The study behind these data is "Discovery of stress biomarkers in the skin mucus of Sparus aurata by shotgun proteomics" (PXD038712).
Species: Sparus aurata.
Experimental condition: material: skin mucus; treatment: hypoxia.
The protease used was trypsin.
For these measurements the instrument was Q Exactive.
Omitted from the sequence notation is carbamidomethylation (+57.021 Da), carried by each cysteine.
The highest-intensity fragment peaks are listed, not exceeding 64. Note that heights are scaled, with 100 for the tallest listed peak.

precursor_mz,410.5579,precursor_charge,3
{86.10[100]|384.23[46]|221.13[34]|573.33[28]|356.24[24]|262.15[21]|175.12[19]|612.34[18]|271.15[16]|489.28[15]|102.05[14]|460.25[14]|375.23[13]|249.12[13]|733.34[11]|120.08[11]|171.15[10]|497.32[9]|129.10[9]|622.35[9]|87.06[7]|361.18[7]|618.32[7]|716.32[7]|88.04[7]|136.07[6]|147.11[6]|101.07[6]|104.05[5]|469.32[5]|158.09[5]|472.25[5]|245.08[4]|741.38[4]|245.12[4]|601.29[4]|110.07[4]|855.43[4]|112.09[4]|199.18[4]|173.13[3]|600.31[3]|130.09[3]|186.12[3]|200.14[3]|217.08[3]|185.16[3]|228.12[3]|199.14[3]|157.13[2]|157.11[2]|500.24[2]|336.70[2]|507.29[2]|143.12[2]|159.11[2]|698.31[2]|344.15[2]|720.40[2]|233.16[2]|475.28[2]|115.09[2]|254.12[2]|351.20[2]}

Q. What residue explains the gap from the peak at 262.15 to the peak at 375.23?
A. They sit 113.08 apart, and that matches leucine or isoleucine (L/I) (residue mass 113.08).

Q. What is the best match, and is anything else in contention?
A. RNLLDENLSR
Reliability: almost certain

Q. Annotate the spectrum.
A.
86.10,imm. L/I
384.23,b3
356.24,a3
262.15,y2
175.12,y1
612.34,b5
271.15,b2
489.28,y4
102.05,imm. E
375.23,y3
733.34,y6
497.32,b4
87.06,imm. N
618.32,y5
716.32,y6-NH3
88.04,imm. D
469.32,a4
158.09,y1-NH3
472.25,y4-NH3
245.08,internal-DE
741.38,b6
245.12,y2-NH3
601.29,y5-NH3
855.43,b7
112.09,imm. R-NH3
600.31,y5-H2O
217.08,internal-DE-CO
157.11,y1-H2O
254.12,b2-NH3

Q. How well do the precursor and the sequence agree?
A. -0.4 ppm, based on a calculated m/z of 410.5581.